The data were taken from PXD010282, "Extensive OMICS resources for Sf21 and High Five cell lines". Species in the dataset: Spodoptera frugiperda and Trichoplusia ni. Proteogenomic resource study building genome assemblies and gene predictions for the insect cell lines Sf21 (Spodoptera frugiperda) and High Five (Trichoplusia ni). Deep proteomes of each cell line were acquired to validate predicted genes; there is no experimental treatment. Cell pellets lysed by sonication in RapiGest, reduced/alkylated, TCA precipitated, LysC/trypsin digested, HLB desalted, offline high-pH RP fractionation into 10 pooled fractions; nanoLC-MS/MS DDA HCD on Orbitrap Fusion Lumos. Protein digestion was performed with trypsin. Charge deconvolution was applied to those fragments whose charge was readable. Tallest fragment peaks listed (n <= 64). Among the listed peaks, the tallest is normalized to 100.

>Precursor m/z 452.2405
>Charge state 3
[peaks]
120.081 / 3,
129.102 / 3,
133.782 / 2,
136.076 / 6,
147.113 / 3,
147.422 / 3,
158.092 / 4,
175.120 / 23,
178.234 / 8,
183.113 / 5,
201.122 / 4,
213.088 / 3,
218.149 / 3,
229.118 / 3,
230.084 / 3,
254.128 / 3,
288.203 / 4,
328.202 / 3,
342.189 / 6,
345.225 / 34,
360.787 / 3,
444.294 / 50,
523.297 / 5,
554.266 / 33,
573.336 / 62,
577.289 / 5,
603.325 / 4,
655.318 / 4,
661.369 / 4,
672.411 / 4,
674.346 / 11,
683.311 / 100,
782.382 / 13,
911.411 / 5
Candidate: NRAPDEVEVGIR
P(correct): 0.99
Next best: none found
Modifications: none | Explained intensity: 82% | Protein's organism: Trichoplusia ni | Neutral mass: 1353.700 Da | Order taken from the database: N1-A3, P4-D5
Annotated peaks: 175.120 is y1 | 288.203 is y2 | 345.225 is y3 | 444.294 is y4 | 573.336 is y5 | 672.411 is y6 | 342.189 is b3 | 554.266 is b5 | 683.311 is b6 | 782.382 is b7 | 158.092 is y1-NH3 | 328.202 is y3-NH3 | 254.128 is b2-NH3 | 655.318 is a6 | 201.122 is internal EV-CO | 213.088 is internal PD | 229.118 is internal EV